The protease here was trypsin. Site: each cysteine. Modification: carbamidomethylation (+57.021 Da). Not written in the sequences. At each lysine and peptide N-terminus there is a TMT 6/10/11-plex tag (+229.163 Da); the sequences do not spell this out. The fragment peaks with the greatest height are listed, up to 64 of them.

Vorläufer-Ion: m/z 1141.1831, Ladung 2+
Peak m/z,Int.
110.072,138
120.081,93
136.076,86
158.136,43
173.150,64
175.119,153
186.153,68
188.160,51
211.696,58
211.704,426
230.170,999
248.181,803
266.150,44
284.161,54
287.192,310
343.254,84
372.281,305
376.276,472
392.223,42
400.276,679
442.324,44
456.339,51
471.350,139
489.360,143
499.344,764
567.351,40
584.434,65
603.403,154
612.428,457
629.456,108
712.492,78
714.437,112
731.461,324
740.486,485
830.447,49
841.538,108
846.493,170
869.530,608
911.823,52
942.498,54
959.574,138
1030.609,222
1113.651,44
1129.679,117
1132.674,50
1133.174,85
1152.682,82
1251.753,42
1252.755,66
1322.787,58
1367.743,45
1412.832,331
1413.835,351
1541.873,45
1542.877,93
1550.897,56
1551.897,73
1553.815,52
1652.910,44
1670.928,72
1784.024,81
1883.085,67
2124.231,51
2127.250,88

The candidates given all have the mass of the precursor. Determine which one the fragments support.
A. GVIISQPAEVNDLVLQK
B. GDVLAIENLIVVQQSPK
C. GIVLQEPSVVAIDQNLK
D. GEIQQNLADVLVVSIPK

Option C, GIVLQEPSVVAIDQNLK.

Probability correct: 0.99
Fragment ions:
- cleaved tag, 230.170
- PSV-H2O internal, 266.150
- PSV internal, 284.161
- b1, 287.192
- a2, 372.281
- y1, 376.276
- b2, 400.276
- a3, 471.350
- y2, 489.360
- b3, 499.344
- PSVVAI internal, 567.351
- a4, 584.434
- y3, 603.403
- b4, 612.428
- a5, 712.492
- y4-NH3, 714.437
- y4, 731.461
- b5, 740.486
- a6, 841.538
- y5, 846.493
- b6, 869.530
- y6, 959.574
- y7, 1030.609
- y8, 1129.679
- precursor-NH3²⁺, 1132.674
- precursor-NH3²⁺ 13C, 1133.174
- b9, 1152.682
- b10, 1251.753
- b11, 1322.787
- y11, 1412.832
- y11 13C, 1413.835
- y12, 1541.873
- b13, 1550.897
- b13 13C, 1551.897
- y13-NH3, 1652.910